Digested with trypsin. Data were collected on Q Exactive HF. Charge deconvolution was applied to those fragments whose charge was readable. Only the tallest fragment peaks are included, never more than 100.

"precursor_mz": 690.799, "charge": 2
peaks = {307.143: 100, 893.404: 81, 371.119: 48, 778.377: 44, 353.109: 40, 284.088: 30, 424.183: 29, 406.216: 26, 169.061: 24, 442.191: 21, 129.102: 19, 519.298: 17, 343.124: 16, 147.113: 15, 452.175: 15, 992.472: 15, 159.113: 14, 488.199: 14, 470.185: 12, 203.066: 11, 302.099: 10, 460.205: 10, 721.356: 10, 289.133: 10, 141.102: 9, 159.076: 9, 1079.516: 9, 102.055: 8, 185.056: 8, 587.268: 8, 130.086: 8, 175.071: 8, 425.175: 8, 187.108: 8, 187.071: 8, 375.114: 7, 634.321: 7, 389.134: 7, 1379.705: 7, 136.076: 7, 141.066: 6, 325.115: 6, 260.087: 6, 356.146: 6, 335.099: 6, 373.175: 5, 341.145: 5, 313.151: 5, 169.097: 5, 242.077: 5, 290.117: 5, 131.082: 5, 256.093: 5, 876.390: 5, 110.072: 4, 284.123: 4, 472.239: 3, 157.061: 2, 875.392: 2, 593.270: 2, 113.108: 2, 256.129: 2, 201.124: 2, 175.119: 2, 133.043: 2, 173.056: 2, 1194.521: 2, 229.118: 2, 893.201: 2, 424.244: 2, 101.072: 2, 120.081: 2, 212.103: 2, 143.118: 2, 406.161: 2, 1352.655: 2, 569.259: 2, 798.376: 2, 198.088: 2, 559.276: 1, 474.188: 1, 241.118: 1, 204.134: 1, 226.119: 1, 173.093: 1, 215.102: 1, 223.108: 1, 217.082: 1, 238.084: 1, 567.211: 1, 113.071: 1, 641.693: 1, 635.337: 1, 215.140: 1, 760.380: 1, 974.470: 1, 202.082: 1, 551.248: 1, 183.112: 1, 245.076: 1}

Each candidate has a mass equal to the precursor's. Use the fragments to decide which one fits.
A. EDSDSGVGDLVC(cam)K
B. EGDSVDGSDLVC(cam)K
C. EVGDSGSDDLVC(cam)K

B
b and y ion matches: 6 for A, 14 for B and 8 for C.

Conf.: 0.99
Peaks accounted for:
m/z 102.055: a1
m/z 129.102: y1-H2O
m/z 130.086: y1-NH3
m/z 133.043: C(cam) immonium
m/z 147.113: y1
m/z 159.076: a2
m/z 159.113: int SV-CO
m/z 169.061: b2-H2O
m/z 169.097: int SV-H2O
m/z 173.056: int GD
m/z 175.071: int DS-CO
m/z 185.056: int DS-H2O
m/z 187.071: b2
m/z 187.108: int SV
m/z 201.124: int DL-CO
m/z 203.066: int DS
m/z 215.102: int VD
m/z 229.118: int DL
m/z 242.077: int GDS-H2O
m/z 260.087: int GDS
m/z 284.088: b3-H2O
m/z 289.133: y2-H2O
m/z 290.117: y2-NH3
m/z 302.099: b3
m/z 307.143: y2
m/z 371.119: b4-H2O
m/z 373.175: int GSDL
m/z 375.114: int DGSD
m/z 389.134: b4
m/z 406.216: y3
m/z 460.205: a5
m/z 470.185: b5-H2O
m/z 488.199: b5
m/z 519.298: y4
m/z 634.321: y5
m/z 721.356: y6
m/z 778.377: y7
m/z 875.392: y8-H2O
m/z 893.404: y8
m/z 974.470: y9-H2O
m/z 992.472: y9
m/z 1194.521: y11